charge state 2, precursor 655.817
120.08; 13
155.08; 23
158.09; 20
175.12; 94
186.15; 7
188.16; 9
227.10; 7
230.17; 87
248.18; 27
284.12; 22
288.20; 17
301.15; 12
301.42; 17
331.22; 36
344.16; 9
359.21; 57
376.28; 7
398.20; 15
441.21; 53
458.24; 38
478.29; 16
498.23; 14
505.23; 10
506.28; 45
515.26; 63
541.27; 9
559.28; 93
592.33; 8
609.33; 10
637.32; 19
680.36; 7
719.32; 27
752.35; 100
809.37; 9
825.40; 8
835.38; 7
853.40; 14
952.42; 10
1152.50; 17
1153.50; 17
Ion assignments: 175.12 y1, 458.24 y4, 559.28 y5, 952.42 y8, 359.21 b1, 506.28 b2, 637.32 b3, 752.35 b4, 853.40 b5, 158.09 y1-NH3, 344.16 y3-NH3, 441.21 y4-NH3, 541.27 y5-H2O, 835.38 b5-H2O, 331.22 a1, 478.29 a2, 609.33 a3, 825.40 a5, 155.08 int(PG), 284.12 int(PGE), 120.08 immonium F, 230.17 tag ion
Peptide matches:
1. [TMT6plex]-EFMDTPGER: 0.99
Intensity explained: 73%; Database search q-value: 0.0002; Protein match: Signal-induced proliferation-associated 1-like protein 2 (Sipa1l2, Q80TE4); Taxon: Mus musculus; Neutral mass: 1309.619 Da

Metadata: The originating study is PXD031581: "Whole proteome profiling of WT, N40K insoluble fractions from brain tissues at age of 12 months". Species sampled: Mus musculus. Sample conditions: run type: fraction series; material: hippocampus; time: 12 months of age; extract: RIPA-insoluble fraction (8 M urea, 2% SDS); tmt mix: wild type and N40K transgenic; fraction: 25. Digested with trypsin. Instrument: Q Exactive HF, HCD.